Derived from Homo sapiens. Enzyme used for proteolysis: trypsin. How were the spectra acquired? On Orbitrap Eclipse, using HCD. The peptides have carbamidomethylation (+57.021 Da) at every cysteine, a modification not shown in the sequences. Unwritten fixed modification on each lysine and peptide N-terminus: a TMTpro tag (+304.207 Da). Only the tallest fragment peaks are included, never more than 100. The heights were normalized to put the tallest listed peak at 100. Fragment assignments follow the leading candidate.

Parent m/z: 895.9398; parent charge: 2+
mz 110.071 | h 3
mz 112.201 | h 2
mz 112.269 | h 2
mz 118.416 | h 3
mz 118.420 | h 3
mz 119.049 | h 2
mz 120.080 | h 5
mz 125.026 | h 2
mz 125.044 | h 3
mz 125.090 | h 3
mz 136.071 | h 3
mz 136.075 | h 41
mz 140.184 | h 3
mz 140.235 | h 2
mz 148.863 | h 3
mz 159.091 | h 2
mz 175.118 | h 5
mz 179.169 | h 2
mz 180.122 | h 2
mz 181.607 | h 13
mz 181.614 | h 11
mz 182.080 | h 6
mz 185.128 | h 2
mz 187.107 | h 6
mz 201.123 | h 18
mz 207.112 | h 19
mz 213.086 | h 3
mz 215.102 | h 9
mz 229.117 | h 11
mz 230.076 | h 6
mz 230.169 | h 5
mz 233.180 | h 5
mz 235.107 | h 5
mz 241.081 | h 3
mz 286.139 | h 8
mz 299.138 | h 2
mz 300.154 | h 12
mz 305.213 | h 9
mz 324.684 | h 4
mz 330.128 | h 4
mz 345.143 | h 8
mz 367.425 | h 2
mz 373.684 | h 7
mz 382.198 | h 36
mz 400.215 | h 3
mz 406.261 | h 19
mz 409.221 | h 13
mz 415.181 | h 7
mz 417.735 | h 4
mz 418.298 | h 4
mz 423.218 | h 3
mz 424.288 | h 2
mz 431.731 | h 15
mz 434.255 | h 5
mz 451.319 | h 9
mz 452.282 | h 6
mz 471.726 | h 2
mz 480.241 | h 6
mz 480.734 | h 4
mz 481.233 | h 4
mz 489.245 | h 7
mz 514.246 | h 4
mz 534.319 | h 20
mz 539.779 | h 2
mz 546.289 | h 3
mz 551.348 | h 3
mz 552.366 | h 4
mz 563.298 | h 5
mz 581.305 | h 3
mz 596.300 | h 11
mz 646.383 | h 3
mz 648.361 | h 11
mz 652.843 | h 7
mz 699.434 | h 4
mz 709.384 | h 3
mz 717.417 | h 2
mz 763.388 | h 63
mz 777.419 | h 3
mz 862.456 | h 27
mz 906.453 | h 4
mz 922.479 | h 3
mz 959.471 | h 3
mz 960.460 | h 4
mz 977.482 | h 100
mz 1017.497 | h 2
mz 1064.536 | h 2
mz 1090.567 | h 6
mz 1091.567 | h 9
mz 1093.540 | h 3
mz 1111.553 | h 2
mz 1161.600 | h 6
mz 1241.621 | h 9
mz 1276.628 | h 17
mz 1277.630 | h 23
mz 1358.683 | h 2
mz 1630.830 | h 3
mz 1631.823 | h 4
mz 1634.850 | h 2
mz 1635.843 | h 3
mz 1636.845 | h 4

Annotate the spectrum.
immonium Y at 136.075 | y1 at 182.080 | int IA at 185.128 | int DV-CO at 187.107 | int DI-CO at 201.123 | int AY-CO at 207.112 | int DV at 215.102 | int DI at 229.117 | int ND at 230.076 | int AY at 235.107 | int ADV at 286.139 | int DIA at 300.154 | cleaved tag at 305.213 | int DVD at 330.128 | y2 at 345.143 | b1 at 406.261 | int DIAD at 415.181 | b2 at 534.319 | b3 at 648.361 | b4 at 763.388 | b5 at 862.456 | b6-H2O at 959.471 | b6-NH3 at 960.460 | b6 at 977.482 | b7 at 1090.567 | b8 at 1161.600 | b9 at 1276.628 | b9 isotope at 1277.630 | b10-NH3 at 1358.683

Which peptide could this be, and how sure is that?
TQNDVDIADVAYY 99%

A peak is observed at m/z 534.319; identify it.
The signal at m/z 534.319 is annotated b2: the first 2 residues (TQ), charge 1+.

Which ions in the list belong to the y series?
y1 and y2.

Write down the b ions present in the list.
b1, b2, b3, b4, b5, b6, b7, b8 and b9.